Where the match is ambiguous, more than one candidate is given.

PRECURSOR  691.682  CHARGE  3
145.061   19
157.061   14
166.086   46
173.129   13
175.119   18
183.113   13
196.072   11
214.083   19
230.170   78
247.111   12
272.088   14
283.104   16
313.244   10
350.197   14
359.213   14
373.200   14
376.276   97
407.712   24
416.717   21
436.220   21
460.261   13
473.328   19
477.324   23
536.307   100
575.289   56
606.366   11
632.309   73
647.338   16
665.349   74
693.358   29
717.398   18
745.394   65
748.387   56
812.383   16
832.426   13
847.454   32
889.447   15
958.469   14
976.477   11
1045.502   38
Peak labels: SG internal at 145.061; intact tag at 230.170; VM[Oxidation] internal at 247.111; b1+ at 359.213; y1+ at 376.276; b2+ at 460.261; y2+ at 536.307; b3+ at 575.289; b4+ at 632.309; y3-H2O+ at 647.338; y3+ at 665.349; a5+ at 717.398; b5+ at 745.394; y4-CH4SO+ at 748.387; y4+ at 812.383; b6+ at 832.426; y5-CH4SO+ at 847.454; b7+ at 889.447; b8-H2O+ at 958.469; b8+ at 976.477; b9-H2O+ at 1045.502
Peptide matches:
1) [TMT6plex]-ETN[Deamidated]GLSGSSVVM[Oxidation]EC[Carbamidomethyl]K[TMT6plex]	near certain, 99%
Calculated monoisotopic mass: 2072.0172 Da; Share of listed intensity explained: 71%; Bond coverage: 12 of 14; Taxon: Mus musculus; Measured neutral mass: 2072.024 Da; Order taken from the database: S9-V11

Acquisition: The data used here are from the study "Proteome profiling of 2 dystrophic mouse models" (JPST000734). Species: Mus musculus. The sample: strain: C57BL/6 background; material: tibialis anterior muscle; health: mixed: healthy and Duchenne muscular dystrophy models; time: 80 weeks of age; multiplexed genotypes: wild type, mdx, mdx52 (3 mice each); fraction: IEF fraction 10. Proteins were subjected to digestion with trypsin. For these measurements the instrument was Q Exactive and fragmentation was done by HCD.